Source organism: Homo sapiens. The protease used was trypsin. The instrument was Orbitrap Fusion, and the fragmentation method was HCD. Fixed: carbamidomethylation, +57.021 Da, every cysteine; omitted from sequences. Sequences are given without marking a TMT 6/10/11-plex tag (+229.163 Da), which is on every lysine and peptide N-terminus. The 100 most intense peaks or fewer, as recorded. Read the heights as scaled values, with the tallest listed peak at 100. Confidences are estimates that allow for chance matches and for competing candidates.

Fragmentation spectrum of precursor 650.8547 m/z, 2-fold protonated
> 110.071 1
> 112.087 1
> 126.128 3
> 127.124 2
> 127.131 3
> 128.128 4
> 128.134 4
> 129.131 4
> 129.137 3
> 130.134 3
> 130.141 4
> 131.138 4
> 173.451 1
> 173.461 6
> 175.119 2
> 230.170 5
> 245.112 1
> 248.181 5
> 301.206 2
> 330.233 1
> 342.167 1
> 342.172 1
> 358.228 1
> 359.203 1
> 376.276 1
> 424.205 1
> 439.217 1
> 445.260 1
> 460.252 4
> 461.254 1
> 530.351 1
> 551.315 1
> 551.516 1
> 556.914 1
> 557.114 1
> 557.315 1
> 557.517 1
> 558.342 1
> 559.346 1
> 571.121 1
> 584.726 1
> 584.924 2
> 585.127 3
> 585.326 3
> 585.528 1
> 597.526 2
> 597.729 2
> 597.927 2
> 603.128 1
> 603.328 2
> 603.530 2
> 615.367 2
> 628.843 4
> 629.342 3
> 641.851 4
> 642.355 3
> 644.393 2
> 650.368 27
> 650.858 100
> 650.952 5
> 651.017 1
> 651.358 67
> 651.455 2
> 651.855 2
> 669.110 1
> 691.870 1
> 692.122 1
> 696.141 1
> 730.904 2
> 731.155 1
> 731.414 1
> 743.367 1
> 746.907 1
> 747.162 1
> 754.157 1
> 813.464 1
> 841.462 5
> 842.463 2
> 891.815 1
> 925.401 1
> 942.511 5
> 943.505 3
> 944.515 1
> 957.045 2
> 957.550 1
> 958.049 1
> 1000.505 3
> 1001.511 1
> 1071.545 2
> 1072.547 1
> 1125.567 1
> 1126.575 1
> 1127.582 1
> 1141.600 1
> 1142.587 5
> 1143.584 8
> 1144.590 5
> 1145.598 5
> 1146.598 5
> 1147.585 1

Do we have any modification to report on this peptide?
No.

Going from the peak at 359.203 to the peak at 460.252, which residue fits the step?
Observed 101.049, residue mass 101.048, matched to threonine (T).

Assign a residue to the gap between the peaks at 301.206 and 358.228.
The residue mass of glycine (G) is 57.021, which matches the gap of 57.022.

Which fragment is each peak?
112.087: imm R-NH3
126.128: reporter
127.124: reporter
127.131: reporter
128.128: reporter
128.134: reporter
129.131: reporter
129.137: reporter
130.134: reporter
130.141: reporter
131.138: reporter
175.119: y1
230.170: intact tag
301.206: b1
330.233: a2
358.228: b2
359.203: y3
445.260: b3
460.252: y4
461.254: y4 M+1
530.351: a4
558.342: b4
615.367: b5
641.851: parent-H2O 2+
642.355: parent-H2O 2+ M+1
650.858: parent 2+
651.358: parent 2+ M+1
651.855: parent 2+ M+2
743.367: y7
813.464: a7
841.462: b7
842.463: b7 M+1
942.511: b8
1000.505: y10
1001.511: y10 M+1

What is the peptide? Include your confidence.
AGSLGPETPSR (99%)

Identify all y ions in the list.
y1, y3, y4, y7 and y10.

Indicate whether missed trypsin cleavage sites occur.
None present.

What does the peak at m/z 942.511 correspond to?
For m/z 942.511, the assignment is b8: the first 8 residues (AGSLGPET), charge 1+.

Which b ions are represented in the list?
b1, b2, b3, b4, b5, b7 and b8.